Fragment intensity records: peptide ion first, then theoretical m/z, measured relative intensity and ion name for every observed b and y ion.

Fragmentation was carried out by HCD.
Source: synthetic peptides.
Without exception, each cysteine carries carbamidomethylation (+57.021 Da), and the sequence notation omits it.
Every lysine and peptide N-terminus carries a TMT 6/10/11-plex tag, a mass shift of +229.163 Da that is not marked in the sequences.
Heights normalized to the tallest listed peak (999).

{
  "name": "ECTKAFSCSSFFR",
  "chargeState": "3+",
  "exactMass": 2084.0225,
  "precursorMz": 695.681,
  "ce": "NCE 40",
  "data": [[1195.6545, 30, "b(6)+"], [1108.4880, 400, "y(9)+"], [1037.4509, 320, "y(8)+"], [890.3825, 310, "y(7)+"], [882.4285, 80, "b(11)++"], [863.9158, 190, "y(12)++"], [808.8943, 320, "b(10)++"], [803.3505, 180, "y(6)+"], [783.9005, 80, "y(11)++"], [765.3783, 320, "b(9)++"], [733.3766, 50, "y(10)++"], [721.8622, 310, "b(8)++"], [643.3198, 170, "y(5)+"], [641.8469, 250, "b(7)++"], [620.2911, 140, "b(3)+"], [598.3309, 320, "b(6)++"], [556.2878, 130, "y(4)+"], [524.7967, 519, "b(5)++"], [519.2435, 210, "b(2)+"], [489.2781, 400, "b(4)++"], [469.2558, 90, "y(3)+"], [359.2128, 380, "b(1)+"], [322.1874, 140, "y(2)+"], [175.1190, 999, "y(1)+"]]
}

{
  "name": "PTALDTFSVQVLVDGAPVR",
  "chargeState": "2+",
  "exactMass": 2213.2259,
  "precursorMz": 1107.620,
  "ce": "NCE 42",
  "data": [[1487.8217, 40, "y(14)+"], [1388.7623, 20, "b(11)+"], [1386.7739, 20, "y(13)+"], [1289.6938, 20, "b(10)+"], [1239.7056, 10, "y(12)+"], [1161.6353, 20, "b(9)+"], [1152.6736, 20, "y(11)+"], [1062.5669, 60, "b(8)+"], [975.5349, 30, "b(7)+"], [828.4664, 70, "b(6)+"], [826.4781, 20, "y(8)+"], [727.4188, 220, "b(5)+"], [614.3256, 30, "y(6)+"], [612.3918, 90, "b(4)+"], [499.3078, 999, "b(3)+"], [442.2773, 30, "y(4)+"], [428.2707, 170, "b(2)+"], [371.2401, 70, "y(3)+"], [175.1190, 190, "y(1)+"]]
}

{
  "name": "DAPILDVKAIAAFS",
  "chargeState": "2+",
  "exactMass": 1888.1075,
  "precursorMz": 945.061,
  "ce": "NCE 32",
  "data": [[1544.9249, 40, "y(13)+"], [1473.8878, 90, "y(12)+"], [1263.7510, 40, "y(10)+"], [1150.6670, 70, "y(9)+"], [1035.6400, 190, "y(8)+"], [953.5505, 50, "b(7)+"], [892.5397, 659, "b(13)++"], [854.4821, 310, "b(6)+"], [819.0056, 999, "b(12)++"], [783.4870, 809, "b(11)++"], [747.9684, 779, "b(10)++"], [739.4551, 90, "b(5)+"], [691.4264, 370, "b(9)++"], [655.9078, 230, "b(8)++"], [626.3711, 110, "b(4)+"], [579.3137, 10, "y(6)+"], [513.2870, 30, "b(3)+"], [416.2343, 370, "b(2)+"], [345.1971, 350, "b(1)+"], [253.1183, 20, "y(2)+"]]
}

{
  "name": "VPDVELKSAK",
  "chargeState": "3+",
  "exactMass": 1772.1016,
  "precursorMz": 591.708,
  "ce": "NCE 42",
  "data": [[1004.6868, 20, "y(5)+"], [891.6028, 50, "y(4)+"], [882.5134, 30, "b(6)+"], [769.4293, 80, "b(5)+"], [722.9424, 949, "y(9)++"], [674.4160, 80, "y(8)++"], [663.9053, 20, "b(8)++"], [640.3867, 40, "b(4)+"], [620.3893, 40, "b(7)++"], [616.9026, 480, "y(7)++"], [567.3683, 100, "y(6)++"], [541.3184, 280, "b(3)+"], [534.3448, 340, "y(3)+"], [502.8470, 220, "y(5)++"], [447.3128, 140, "y(2)+"], [446.3050, 100, "y(4)++"], [426.2914, 10, "b(2)+"], [376.2757, 250, "y(1)+"], [329.2386, 999, "b(1)+"]]
}

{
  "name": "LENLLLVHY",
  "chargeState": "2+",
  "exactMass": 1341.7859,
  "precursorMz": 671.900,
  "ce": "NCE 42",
  "data": [[1024.6604, 50, "b(7)+"], [925.5920, 380, "b(6)+"], [812.5079, 909, "b(5)+"], [699.4238, 999, "b(4)+"], [586.3398, 599, "b(3)+"], [472.2969, 130, "b(2)+"], [418.2085, 20, "y(3)+"], [343.2543, 70, "b(1)+"], [319.1401, 320, "y(2)+"]]
}

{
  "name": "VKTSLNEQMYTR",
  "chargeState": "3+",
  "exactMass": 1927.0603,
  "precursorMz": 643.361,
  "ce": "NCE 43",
  "data": [[1242.5784, 70, "y(10)+"], [1141.5306, 60, "y(9)+"], [1054.4987, 60, "y(8)+"], [941.4146, 80, "y(7)+"], [827.3716, 70, "y(6)+"], [800.4218, 140, "y(11)++"], [745.4261, 60, "b(9)++"], [698.3290, 230, "y(5)+"], [679.9058, 360, "b(8)++"], [615.8765, 420, "b(7)++"], [571.2690, 100, "y(9)++"], [570.2704, 150, "y(4)+"], [551.3552, 549, "b(6)++"], [494.3338, 160, "b(5)++"], [439.2299, 110, "y(3)+"], [437.7917, 430, "b(4)++"], [394.2757, 170, "b(3)++"], [343.7519, 160, "b(2)++"], [329.2386, 330, "b(1)+"], [276.1666, 160, "y(2)+"], [175.1190, 999, "y(1)+"]]
}

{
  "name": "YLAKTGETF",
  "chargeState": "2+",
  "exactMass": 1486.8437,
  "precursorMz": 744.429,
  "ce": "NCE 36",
  "data": [[1221.7244, 30, "b(7)+"], [1095.6248, 490, "y(8)+"], [1092.6818, 30, "b(6)+"], [982.5406, 490, "y(7)+"], [934.6126, 70, "b(4)+"], [911.5035, 320, "y(6)+"], [661.8896, 310, "b(8)++"], [611.3658, 999, "b(7)++"], [577.3547, 460, "b(3)+"], [546.8445, 270, "b(6)++"], [518.3338, 190, "b(5)++"], [506.3176, 589, "b(2)+"], [467.8099, 350, "b(4)++"], [393.2336, 839, "b(1)+"], [267.1339, 60, "y(2)+"], [166.0863, 30, "y(1)+"]]
}

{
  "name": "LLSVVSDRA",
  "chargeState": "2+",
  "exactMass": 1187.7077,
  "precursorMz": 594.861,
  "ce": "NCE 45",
  "data": [[943.5662, 110, "b(7)+"], [846.4680, 280, "y(8)+"], [741.5072, 140, "b(5)+"], [733.3839, 190, "y(7)+"], [646.3519, 70, "y(6)+"], [642.4388, 509, "b(4)+"], [550.3373, 90, "b(8)++"], [543.3704, 999, "b(3)+"], [456.3383, 450, "b(2)+"], [448.2150, 70, "y(4)+"], [361.1830, 90, "y(3)+"], [343.2543, 889, "b(1)+"], [246.1561, 999, "y(2)+"]]
}